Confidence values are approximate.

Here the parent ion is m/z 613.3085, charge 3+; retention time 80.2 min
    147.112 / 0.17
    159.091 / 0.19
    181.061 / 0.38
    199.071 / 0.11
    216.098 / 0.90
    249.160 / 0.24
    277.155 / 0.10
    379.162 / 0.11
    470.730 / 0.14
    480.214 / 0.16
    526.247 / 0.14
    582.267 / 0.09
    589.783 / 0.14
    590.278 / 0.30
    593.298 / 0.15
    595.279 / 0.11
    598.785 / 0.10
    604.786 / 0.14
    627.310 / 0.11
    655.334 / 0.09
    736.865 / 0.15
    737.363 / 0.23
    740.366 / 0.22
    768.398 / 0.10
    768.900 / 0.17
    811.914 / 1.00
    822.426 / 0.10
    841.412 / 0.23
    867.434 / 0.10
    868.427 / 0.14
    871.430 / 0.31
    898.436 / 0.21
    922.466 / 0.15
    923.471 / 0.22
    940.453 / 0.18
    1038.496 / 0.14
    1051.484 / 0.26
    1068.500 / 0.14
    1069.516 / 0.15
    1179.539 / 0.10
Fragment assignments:
- y1, 147.112
- b2-NH3, 199.071
- b2, 216.098
- y4, 480.214
- y5, 593.298
- y6, 740.366
- y14^2, 768.398
- y14^2 iso1, 768.900
- y15^2, 811.914
- y7, 841.412
- y16-NH3^2, 867.434
- b9, 898.436
- y8-H2O, 922.466
Proposed peptide: SQSVRPGADVTFIC(+58.01)TAK
Confidence: secure, 99%
Theoretical neutral mass: 1836.9040 Da; Share of listed intensity explained: 45%; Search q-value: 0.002; Protein match: Basement membrane-specific heparan sulfate proteoglycan core protein (Hspg2, Q05793); Organism: Mus musculus; Order not fixed by the main ion series: S1-Q2, V4-D9, C14-A16

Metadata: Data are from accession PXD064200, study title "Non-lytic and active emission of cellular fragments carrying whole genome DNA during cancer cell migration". Taxonomy: Mus musculus. The proteins had been digested by trypsin. These spectra were measured on Orbitrap Fusion.